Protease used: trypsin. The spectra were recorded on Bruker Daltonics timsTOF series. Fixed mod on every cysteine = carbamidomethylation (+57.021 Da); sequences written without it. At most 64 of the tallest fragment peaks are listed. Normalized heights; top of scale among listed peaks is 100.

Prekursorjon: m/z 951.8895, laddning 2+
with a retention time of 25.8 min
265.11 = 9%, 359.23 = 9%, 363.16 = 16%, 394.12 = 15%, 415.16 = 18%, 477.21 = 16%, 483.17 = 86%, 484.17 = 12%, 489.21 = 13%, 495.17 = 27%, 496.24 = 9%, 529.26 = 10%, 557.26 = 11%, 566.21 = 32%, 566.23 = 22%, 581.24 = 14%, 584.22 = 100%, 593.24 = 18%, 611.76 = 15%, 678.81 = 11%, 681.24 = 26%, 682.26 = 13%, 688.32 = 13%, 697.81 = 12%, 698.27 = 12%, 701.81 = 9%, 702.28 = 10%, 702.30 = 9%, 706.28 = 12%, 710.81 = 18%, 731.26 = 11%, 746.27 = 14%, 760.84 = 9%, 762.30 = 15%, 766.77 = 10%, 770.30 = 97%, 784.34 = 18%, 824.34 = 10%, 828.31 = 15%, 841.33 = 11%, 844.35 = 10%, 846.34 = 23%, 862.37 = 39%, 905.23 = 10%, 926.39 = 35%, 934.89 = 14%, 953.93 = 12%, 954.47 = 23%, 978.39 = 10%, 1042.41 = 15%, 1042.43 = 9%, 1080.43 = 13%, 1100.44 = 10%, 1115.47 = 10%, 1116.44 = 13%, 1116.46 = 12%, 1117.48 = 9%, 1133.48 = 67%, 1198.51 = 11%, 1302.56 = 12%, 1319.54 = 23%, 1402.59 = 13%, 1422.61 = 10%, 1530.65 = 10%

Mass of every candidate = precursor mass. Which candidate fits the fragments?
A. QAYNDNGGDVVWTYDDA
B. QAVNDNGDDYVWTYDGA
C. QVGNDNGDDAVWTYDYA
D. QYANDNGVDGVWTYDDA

Candidate D, QYANDNGVDGVWTYDDA. Number of matched b and y ions: 8 for A, 0 for B, 0 for C and 10 for D.

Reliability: 0.99
Annotated peaks:
y4	483.17
y5	584.22
y6	770.30
y8	926.39
b3	363.16
b4	477.21
b6	706.28
b8	862.37
b11	1133.48
b12	1319.54
y5-H2O	566.21
b7-NH3	746.27
b8-H2O	844.35
b11-H2O	1115.47
b11-NH3	1116.46
b13-H2O	1402.59
int(ANDN)	415.16
int(TYDD)	495.17